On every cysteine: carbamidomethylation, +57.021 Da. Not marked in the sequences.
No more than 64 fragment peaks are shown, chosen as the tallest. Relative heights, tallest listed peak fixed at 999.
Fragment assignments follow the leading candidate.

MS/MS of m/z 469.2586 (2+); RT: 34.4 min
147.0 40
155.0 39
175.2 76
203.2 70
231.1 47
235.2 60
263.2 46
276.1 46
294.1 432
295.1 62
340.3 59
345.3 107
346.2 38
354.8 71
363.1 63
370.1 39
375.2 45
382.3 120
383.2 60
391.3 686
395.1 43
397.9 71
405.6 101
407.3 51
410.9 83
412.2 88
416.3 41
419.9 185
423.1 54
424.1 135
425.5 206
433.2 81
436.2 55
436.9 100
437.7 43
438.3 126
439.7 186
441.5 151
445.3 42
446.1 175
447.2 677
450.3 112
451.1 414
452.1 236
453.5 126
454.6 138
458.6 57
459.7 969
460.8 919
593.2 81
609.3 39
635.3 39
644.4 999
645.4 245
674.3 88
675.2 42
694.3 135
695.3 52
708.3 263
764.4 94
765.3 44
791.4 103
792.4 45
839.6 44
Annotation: 644.4 -> y6 | 391.3 -> y7^2 or b4 | 294.1 -> b3 | 645.4 -> y6 isotope | 419.9 -> y8^2 | 450.3 -> a5 | 345.3 -> y3 | 791.4 -> b8 | 764.4 -> y7-NH3 | 674.3 -> b7-H2O | 410.9 -> y8-H2O^2 | 593.2 -> b6 | 276.1 -> b3-H2O | 792.4 -> b8 isotope | 765.3 -> y7-NH3 isotope | 675.2 -> b7-H2O isotope | 147.0 -> y1
Proposed peptides:
  VGHPSDVVK (very high)
PTMs: none
Molecular formula: C41H68N12O13
Explained intensity: 34%
Backbone bonds with an ion: 4 of 8
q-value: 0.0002
Residues whose order the peaks leave open: G2-H3, P4-D6

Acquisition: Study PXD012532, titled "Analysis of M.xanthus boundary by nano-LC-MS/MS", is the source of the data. This sample is of Myxococcus xanthus DK 1622 origin. enzyme=trypsin. For these measurements the instrument was LTQ Orbitrap Velos and fragmentation was done by CID. Fragments were measured at unit resolution, so match them within 0.5 m/z.